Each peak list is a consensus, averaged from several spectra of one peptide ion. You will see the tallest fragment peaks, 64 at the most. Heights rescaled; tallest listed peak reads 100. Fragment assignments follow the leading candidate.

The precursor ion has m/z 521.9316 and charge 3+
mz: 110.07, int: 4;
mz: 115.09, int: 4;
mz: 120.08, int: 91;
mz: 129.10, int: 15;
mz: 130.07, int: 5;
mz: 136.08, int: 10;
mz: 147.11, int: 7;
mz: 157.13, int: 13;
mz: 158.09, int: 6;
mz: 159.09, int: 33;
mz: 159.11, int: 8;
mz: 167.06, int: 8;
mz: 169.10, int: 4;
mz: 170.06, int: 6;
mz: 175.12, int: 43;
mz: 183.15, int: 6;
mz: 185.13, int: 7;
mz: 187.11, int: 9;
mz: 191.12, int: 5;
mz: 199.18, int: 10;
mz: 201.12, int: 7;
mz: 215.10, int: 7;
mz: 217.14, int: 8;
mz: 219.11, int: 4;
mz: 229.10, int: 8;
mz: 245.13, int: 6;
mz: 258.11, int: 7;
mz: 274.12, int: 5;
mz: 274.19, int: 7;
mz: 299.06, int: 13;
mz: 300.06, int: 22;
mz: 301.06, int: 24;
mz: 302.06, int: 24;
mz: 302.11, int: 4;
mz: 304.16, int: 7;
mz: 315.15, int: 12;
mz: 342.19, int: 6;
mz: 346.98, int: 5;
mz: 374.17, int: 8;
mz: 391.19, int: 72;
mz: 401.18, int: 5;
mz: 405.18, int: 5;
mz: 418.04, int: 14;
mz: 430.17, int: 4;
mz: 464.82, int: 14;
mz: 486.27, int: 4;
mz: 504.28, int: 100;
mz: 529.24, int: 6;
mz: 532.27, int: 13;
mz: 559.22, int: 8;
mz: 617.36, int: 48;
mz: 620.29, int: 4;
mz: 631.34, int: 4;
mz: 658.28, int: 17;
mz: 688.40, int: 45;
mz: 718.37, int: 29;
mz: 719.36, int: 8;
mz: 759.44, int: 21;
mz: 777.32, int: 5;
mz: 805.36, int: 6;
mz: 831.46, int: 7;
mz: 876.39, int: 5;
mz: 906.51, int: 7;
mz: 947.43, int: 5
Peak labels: {"y1": 175.12, "y2": 304.16, "y3": 391.19, "y4": 504.28, "y5": 617.36, "y6": 688.40, "y7": 759.44, "y8": 906.51, "b2": 215.10, "b3": 401.18, "b4": 529.24, "b5": 658.28, "b6": 805.36, "b7": 876.39, "b8": 947.43, "y1-NH3": 158.09, "y3-NH3": 374.17, "y4-H2O": 486.27, "a2": 187.11, "AL-CO internal": 157.13, "AL internal": 185.13, "FA-CO internal": 191.12, "LS internal": 201.12, "FA internal": 219.11, "QE internal": 258.11, "DW-CO internal": 274.12, "DW internal": 302.11, "WQ internal": 315.15, "QEF internal": 405.18, "DWQ internal": 430.17, "DWQE internal": 559.22, "immonium F": 120.08, "immonium W": 159.09}
Peptide: VDWQEFAALLSER
Match probability: 99%
Modified residues: none; Formula: C71H106N18O22; Backbone bonds with an ion: 11 of 12; Residues the ladder does not order: V1-D2

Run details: Sample: Escherichia coli. Fragmentation technique: HCD.